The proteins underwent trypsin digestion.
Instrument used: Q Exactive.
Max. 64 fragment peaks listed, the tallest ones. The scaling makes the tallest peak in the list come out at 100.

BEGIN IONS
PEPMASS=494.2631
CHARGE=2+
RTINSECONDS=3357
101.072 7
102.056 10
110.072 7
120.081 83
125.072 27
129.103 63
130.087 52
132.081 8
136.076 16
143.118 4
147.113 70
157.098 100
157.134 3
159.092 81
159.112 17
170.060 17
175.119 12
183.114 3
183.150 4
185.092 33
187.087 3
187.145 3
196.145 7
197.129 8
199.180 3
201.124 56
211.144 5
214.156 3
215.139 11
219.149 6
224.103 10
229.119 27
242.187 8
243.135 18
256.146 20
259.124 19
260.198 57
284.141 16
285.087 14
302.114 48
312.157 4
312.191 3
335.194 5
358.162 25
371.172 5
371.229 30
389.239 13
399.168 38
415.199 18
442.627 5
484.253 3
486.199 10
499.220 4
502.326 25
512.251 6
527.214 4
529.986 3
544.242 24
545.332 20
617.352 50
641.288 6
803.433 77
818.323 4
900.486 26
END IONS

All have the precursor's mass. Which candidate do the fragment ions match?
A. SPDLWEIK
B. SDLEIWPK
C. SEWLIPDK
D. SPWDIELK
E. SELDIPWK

Best fit: D
For the b and y ions, the match counts are 6 for A, 2 for B, 2 for C, 10 for D and 2 for E.

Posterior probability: 0.99
Explained peaks:
157.098 → a2
159.092 → imm W
803.433 → y6
147.113 → y1
129.103 → y1-18
260.198 → y2
201.124 → int(DI-28)
130.087 → y1-17
617.352 → y5
302.114 → int(WD)
399.168 → int(PWD)
185.092 → b2
371.229 → y3-18
229.119 → int(DI)
900.486 → y7
502.326 → y4
358.162 → int(DIE)
544.242 → int(WDIE)
256.146 → int(PW-28)
243.135 → int(IE)
415.199 → int(WDI)
284.141 → int(PW)
389.239 → y3
215.139 → int(IE-28)
102.056 → imm E
486.199 → b4
242.187 → y2-18
512.251 → int(PWDI)
371.172 → b3